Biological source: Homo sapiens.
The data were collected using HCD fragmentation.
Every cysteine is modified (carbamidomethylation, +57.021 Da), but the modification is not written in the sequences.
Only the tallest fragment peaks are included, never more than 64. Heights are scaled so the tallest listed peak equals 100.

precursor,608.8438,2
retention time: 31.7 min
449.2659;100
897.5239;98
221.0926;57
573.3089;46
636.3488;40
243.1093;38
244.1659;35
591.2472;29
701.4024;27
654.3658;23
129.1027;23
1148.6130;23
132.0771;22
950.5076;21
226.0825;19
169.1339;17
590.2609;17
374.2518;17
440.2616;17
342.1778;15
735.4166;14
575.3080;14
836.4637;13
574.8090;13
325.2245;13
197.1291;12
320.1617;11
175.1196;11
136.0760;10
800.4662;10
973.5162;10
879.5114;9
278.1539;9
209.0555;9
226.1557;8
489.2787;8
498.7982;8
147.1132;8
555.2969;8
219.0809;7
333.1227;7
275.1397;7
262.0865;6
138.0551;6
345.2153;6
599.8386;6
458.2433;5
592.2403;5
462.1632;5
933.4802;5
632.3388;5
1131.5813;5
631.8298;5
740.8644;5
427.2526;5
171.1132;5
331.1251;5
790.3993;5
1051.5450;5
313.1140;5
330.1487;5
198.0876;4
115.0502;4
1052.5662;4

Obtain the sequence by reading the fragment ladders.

A neutral mass of 1215.673 Da follows from the precursor at m/z 608.8438 with charge 2+.

With water plus a proton (19.018) as the starting point, the y ladder from the C-terminus reads:
y1 147.1132: +128.0954 = K
y2 244.1659: +97.0527 = P
y3 345.2153: +101.0494 = T
y5 573.3089: +228.0936 = a gap (could be D + L/I, or E + V, or M + P, or N + N, in either order)
y6 701.4024: +128.0935 = K
y7 800.4662: +99.0638 = V
y8 897.5239: +97.0577 = P
Delta mass, final y ion to intact peptide (MH+): 319.16 = a gap (could be R + Y, in either order)

b series read N-terminus first; origin at a proton (1.007):
b2 221.0926: +220.0853 = a gap (could be G + Y, in either order)
b3 320.1617: +99.0691 = V
b ion 973.5162: +653.3545 = a gap, left open
How far from the last b ion to MH+ minus water? 225.15 = a gap (could be K + P, in either order)

Result: (220.0853 Da)VPVK(228.0936 Da)TPK, incomplete where a mass is shown.

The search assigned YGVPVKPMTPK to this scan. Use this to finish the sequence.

Gap 220.0853 -> YG (220.085)
Gap 228.0936 -> PM (228.093)
The peptide's calculated mass is 1215.669 Da.

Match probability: 99%
Fragment annotation:
y1 +K	147.11
y2 +P	244.17
y3 +T	345.22
y5 +PM	573.31
y6 +K	701.40
y7 +V	800.47
y8 +P	897.52
y8(2+)	449.27
y9(2+) +V	498.80
b2 +YG	221.09
b3 +V	320.16
b9	973.52
y1-18	129.10
y2-18	226.16
y4-18	458.24
y5-18	555.30
y5-18(2+)	278.15
y8-18	879.51
y8-18(2+)	440.26
b10-18	1052.57
p-18(2+)	599.84
internal-VP-28	169.13
internal-VP	197.13
internal-PVK	325.22
internal-PMT	330.15
internal-PVKPMT	654.37
Imm-Y	136.08